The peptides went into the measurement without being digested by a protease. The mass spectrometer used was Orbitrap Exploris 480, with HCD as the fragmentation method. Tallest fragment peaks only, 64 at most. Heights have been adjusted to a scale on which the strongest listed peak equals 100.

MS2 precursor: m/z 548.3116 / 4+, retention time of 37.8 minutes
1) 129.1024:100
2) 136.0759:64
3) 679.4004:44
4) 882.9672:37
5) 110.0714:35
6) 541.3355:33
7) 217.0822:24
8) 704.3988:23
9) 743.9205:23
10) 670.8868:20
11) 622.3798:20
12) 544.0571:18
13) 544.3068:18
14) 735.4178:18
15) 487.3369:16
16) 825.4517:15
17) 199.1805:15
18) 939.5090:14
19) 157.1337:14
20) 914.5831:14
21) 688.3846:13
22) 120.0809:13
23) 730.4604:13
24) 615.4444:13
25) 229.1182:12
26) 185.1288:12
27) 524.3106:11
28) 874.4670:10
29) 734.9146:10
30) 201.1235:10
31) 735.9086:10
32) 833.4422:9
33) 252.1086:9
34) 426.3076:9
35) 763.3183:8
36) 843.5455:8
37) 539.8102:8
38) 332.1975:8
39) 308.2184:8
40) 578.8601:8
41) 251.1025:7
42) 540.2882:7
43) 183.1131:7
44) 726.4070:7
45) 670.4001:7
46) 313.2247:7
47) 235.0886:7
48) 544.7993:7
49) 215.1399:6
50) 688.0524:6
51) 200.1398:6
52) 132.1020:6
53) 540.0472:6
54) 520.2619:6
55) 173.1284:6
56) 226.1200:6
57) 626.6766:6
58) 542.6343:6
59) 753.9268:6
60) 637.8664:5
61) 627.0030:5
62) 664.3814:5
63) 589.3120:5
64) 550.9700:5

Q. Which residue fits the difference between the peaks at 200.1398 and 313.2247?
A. Observed difference: 113.0849. Matching residue: leucine or isoleucine (L/I). Residue mass: 113.0841.

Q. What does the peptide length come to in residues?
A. Number of residues: 19.

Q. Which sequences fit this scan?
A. KALIDYENSNKALDKARLK [secure]

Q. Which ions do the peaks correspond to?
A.
- 129.1024: y1-H2O
- 136.0759: Y immonium
- 679.4004: y12^2
- 882.9672: y15^2
- 541.3355: b5
- 704.3988: b6
- 743.9205: y13^2
- 670.8868: y12-NH3^2
- 622.3798: y11^2
- 544.0571: p-NH3^4
- 544.3068: p-NH3^4 M+1
- 735.4178: y13-NH3^2
- 487.3369: y4
- 825.4517: y14^2
- 939.5090: y16^2
- 157.1337: AL-CO internal
- 914.5831: y8
- 688.3846: y18^3 M+1
- 730.4604: y6
- 229.1182: ID internal
- 185.1288: AL internal
- 524.3106: b5-NH3
- 734.9146: y13-H2O^2
- 201.1235: ID-CO internal
- 833.4422: b7
- 426.3076: b4
- 843.5455: y7
- 308.2184: y5^2
- 578.8601: y10^2
- 183.1131: b2-NH3
- 670.4001: y12-H2O^2
- 313.2247: b3
- 688.0524: y18^3
- 200.1398: b2
- 626.6766: y16^3